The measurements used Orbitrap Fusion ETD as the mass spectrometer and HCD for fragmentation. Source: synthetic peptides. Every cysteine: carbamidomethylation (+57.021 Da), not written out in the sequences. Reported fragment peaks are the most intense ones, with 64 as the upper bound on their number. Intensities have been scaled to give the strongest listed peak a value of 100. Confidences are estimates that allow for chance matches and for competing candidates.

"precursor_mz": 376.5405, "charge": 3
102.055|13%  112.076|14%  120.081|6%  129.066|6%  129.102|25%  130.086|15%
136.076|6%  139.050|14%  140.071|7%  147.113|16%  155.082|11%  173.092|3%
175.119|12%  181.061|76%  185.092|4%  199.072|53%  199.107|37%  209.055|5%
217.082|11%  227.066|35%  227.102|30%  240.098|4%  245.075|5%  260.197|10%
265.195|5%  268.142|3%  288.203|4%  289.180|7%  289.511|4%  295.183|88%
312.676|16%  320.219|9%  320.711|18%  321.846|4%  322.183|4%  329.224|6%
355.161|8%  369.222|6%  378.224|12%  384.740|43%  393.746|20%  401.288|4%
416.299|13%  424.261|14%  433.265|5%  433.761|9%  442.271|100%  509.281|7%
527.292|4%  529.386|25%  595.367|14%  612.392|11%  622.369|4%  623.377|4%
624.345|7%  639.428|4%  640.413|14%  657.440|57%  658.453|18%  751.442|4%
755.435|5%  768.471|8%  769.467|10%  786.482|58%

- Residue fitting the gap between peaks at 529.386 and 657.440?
  Peak-to-peak difference 128.054; matches glutamine (Q), residue mass 128.059.

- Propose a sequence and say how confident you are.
  * EDPEQLRLK [99%]

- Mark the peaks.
  * 102.055 = a1
* 129.102 = y1-H2O
* 130.086 = y1-NH3
* 147.113 = y1
* 199.107 = internal-PE-CO
* 217.082 = a2
* 227.066 = b2-H2O
* 227.102 = internal-PE
* 245.075 = b2
* 260.197 = y2
* 265.195 = y4++
* 295.183 = y7+++
* 320.711 = y5-NH3++
* 329.224 = y5++
* 355.161 = internal-PEQ
* 384.740 = y6-H2O++
* 393.746 = y6++
* 416.299 = y3
* 433.265 = y7-H2O++
* 433.761 = y7-NH3++
* 442.271 = y7++
* 527.292 = internal-EQLR
* 529.386 = y4
* 624.345 = internal-PEQLR
* 640.413 = y5-NH3
* 657.440 = y5
* 658.453 = y5 M+1
* 768.471 = y6-H2O
* 786.482 = y6